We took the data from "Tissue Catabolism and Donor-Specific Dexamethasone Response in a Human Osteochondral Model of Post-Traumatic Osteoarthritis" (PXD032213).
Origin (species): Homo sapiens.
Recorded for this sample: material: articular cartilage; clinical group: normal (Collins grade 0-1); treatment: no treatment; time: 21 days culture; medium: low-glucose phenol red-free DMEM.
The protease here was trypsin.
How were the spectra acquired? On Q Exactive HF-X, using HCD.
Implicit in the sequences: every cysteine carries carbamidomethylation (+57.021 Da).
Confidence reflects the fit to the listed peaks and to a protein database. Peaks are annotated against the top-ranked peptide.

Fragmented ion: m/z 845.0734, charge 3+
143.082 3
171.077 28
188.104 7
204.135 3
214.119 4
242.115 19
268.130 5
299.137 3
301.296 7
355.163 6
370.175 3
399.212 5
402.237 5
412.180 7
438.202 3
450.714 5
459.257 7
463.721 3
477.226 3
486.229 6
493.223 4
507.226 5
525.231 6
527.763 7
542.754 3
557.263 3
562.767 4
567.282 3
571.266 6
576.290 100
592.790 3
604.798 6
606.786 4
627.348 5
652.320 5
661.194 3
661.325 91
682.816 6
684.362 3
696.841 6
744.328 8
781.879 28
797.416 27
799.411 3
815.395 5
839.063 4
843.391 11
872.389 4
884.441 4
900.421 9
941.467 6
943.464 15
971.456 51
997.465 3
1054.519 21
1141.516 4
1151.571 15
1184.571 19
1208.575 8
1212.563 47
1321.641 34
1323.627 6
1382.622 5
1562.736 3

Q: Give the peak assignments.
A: y2 +GK 204.135; y4 +PT 402.237; y5 +G 459.257; y7 +PA 627.348; y8 +G 684.362; y9 +P(+15.99) 797.416; y9++ 399.212; y10 +S 884.441; y11 +G 941.467; y12 +P(+15.99) 1054.519; y12++ 527.763; y13 +P 1151.571; y13++ 576.290; y14++ +G 604.798; y15 +P(+15.99) 1321.641; y15++ 661.325; y16++ +A 696.841; y18 +P(+15.99)G 1562.736; y18++ 781.879; b8 744.328; b9 +V 843.391; b10 +G 900.421; b10++ 450.714; b11 +A 971.456; b11++ 486.229; b12++ +P(+15.99) 542.754; b13 +G 1141.516; b13++ 571.266; b14 +A 1212.563; b14++ 606.786; b16 +P(+15.99)G 1382.622; y13-H2O++ 567.282; y15-H2O++ 652.320; b11-H2O++ 477.226; b16-H2O++ 682.816; a11 943.464; a14 1184.571; precursor-H2O+++ 839.063; internal-P(+15.99)G-CO 143.082; internal-P(+15.99)G 171.077; internal-GAP(+15.99) 242.115; internal-P(+15.99)GP 268.130; internal-GAP(+15.99)G 299.137; internal-P(+15.99)GAP(+15.99) 355.163; internal-P(+15.99)GAP(+15.99)G 412.180; internal-P(+15.99)GPP(+15.99)G 438.202; internal-P(+15.99)GPP(+15.99)GS 525.231

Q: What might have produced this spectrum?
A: GDRGETGAVGAP(+15.99)GAP(+15.99)GPP(+15.99)GSP(+15.99)GPAGPTGK (confidence 90%)

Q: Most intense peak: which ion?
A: m/z 576.290 is y13++: the last 13 residues (PPGSPGPAGPTGK), charge 2+.

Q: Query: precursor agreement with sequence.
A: theoretical_mz=845.0686; error=+5.6 ppm.

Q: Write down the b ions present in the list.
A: b8, b9, b10, b11, b12, b13, b14 and b16.

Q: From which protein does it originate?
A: Collagen alpha-1(II) chain (COL2A1, P02458), residues 1056 to 1084.